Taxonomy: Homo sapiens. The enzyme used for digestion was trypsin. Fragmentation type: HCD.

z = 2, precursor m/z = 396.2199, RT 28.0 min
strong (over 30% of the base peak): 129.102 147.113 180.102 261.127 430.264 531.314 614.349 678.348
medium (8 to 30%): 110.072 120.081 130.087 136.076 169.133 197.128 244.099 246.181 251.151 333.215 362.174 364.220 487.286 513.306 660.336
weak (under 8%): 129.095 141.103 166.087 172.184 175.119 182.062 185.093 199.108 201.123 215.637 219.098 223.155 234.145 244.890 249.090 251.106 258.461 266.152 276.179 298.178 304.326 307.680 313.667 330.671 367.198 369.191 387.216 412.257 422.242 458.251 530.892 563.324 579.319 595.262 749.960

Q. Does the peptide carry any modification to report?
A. Yes. Modification list: oxidation on M2.

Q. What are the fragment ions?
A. 147.11 (y1), 246.18 (y2), 333.22 (y3), 430.26 (y4), 215.64 (y4^2), 531.31 (y5), 678.35 (y6), 261.13 (b2), 362.17 (b3), 129.10 (y1-18), 130.09 (y1-17), 412.26 (y4-18), 513.31 (y5-18), 614.35 (y6-64), 660.34 (y6-18), 330.67 (y6-18^2), 197.13 (b2-64), 298.18 (b3-64), 364.22 (precursor-64^2), 387.22 (precursor-18^2), 185.09 (internal PS), 199.11 (internal TP), 249.09 (internal M(+15.99)T)

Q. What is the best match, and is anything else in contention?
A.
- IM(+15.99)TPSVK, probability 0.99

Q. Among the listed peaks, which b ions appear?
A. b2 and b3.

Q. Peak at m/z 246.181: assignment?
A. The ion y2 gives the peak at m/z 246.181; it corresponds to the last 2 residues (VK), charge 1+.

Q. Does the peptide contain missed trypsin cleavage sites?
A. No site was missed.